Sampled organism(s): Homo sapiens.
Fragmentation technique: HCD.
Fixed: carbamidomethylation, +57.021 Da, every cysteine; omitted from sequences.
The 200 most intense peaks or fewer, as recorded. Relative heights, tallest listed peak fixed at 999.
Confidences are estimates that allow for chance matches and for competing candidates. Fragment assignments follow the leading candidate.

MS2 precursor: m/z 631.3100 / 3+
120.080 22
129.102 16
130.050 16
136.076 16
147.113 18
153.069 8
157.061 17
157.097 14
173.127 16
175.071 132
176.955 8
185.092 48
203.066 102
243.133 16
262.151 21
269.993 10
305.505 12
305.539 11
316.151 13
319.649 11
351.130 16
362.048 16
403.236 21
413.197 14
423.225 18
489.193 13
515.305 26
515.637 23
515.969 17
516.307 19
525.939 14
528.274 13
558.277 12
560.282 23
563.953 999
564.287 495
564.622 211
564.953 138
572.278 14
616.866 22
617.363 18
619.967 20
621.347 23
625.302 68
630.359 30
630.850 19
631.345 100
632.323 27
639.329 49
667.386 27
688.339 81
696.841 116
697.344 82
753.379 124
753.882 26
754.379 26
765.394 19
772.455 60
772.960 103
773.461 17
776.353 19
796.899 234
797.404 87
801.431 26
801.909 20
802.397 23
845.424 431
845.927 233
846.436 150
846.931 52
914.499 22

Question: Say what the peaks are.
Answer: 120.080: Imm-F, 129.102: y1-H2O, 136.076: Imm-Y, 147.113: y1, 157.097: int SP-CO, 175.071: a2, 185.092: int SP, 203.066: b2, 243.133: int EL, 316.151: int SID, 423.225: y3, 560.282: y4, 563.953: y14^3+, 564.287: y14^3+ M+1, 564.622: y14^3+ M+2, 564.953: y14^3+ M+3, 625.302: prec-H2O^3+, 639.329: y10^2+, 688.339: y5, 696.841: y11^2+, 697.344: y11^2+ M+1, 753.379: y12^2+, 753.882: y12^2+ M+1, 754.379: y12^2+ M+2, 796.899: y13^2+, 797.404: y13^2+ M+1, 845.424: y14^2+, 845.927: y14^2+ M+1, 846.436: y14^2+ M+2, 846.931: y14^2+ M+3, 914.499: y7

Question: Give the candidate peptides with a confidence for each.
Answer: DSPSIDYAELLQHFEK
Confidence: 90%